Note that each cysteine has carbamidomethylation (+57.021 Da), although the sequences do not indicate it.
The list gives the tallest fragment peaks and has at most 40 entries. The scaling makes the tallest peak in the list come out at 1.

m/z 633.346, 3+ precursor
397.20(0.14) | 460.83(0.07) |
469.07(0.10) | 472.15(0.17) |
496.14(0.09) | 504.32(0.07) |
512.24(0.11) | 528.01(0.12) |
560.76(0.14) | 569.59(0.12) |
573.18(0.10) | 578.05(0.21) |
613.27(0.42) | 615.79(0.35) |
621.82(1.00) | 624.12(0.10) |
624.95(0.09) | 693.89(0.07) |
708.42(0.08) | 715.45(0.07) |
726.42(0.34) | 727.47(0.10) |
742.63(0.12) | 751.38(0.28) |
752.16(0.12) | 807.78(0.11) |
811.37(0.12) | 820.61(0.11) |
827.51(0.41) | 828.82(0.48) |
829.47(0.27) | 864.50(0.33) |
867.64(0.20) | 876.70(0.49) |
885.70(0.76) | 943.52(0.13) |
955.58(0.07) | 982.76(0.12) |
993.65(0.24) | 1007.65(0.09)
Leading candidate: KISKEELDQTLTDLHK [99%]
PTMs: none; Cleavages seen: 10 of 15; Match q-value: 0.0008; Protein's organism: Staphylococcus aureus
Peaks accounted for:
* 885.70 = y15^2+
* 876.70 = b15^2+
* 828.82 = y14^2+
* 613.27 = y5
* 827.51 = y7
* 726.42 = y6
* 751.38 = b13^2+
* 578.05 = b10-H2O^2+
* 867.64 = b15-H2O^2+
* 472.15 = b8^2+
* 397.20 = y3
* 943.52 = b8
* 742.63 = b13-H2O^2+
* 512.24 = y4
* 727.47 = y6 13C
* 708.42 = y6-H2O
* 715.45 = b6
* 955.58 = y8
* 693.89 = b12^2+

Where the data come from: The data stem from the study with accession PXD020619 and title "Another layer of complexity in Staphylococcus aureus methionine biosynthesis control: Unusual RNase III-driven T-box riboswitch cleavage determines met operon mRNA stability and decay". The sample comes from Staphylococcus aureus subsp. aureus str. Newman. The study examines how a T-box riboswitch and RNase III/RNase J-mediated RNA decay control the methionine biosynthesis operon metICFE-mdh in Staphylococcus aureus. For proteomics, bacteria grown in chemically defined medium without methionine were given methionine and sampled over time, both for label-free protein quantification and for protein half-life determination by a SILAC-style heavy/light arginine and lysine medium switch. Experimental condition: strain: Newman; material: cells; medium: chemically defined medium without methionine; treatment: methionine addition after methionine deprivation; dose: 10 mM methionine. Protein cleavage by trypsin. Low-resolution MS/MS; allow 0.5 m/z on fragment masses.